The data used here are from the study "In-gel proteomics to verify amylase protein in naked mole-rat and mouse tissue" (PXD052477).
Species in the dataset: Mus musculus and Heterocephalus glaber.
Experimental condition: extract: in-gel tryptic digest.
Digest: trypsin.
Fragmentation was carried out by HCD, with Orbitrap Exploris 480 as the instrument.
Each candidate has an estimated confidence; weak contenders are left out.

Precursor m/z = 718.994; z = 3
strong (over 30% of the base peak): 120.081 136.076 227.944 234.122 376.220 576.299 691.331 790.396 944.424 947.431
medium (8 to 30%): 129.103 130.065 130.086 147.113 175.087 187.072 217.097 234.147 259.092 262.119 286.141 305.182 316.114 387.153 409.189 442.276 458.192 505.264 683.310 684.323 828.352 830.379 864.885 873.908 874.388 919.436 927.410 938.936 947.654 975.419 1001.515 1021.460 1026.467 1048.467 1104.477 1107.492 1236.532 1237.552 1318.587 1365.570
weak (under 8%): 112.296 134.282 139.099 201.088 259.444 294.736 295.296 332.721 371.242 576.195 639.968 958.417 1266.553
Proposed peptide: NFFTRYDYEEVDAEAASK
Match confidence: 99%
Modifications: none
Share of listed intensity explained: 67%
Cleavages seen: 13 of 17
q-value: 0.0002
Peaks accounted for:
F immonium	120.081
y1-H2O	129.103
y1-NH3	130.086
Y immonium	136.076
y1	147.113
int(DA)	187.072
int(AE)	201.088
a2	234.122
y2	234.147
int(EE)	259.092
b2	262.119
int(VDA)	286.141
y3	305.182
int(DAE)	316.114
y4	376.220
int(DAEA)	387.153
b3	409.189
y5	505.264
y6	576.299
y7	691.331
y8	790.396
y15-H2O++	864.885
y15++	873.908
y9	919.436
b7-NH3	927.410
b7	944.424
y16++	947.431
y10	1048.467
b8	1107.492
b9	1236.532
b10	1365.570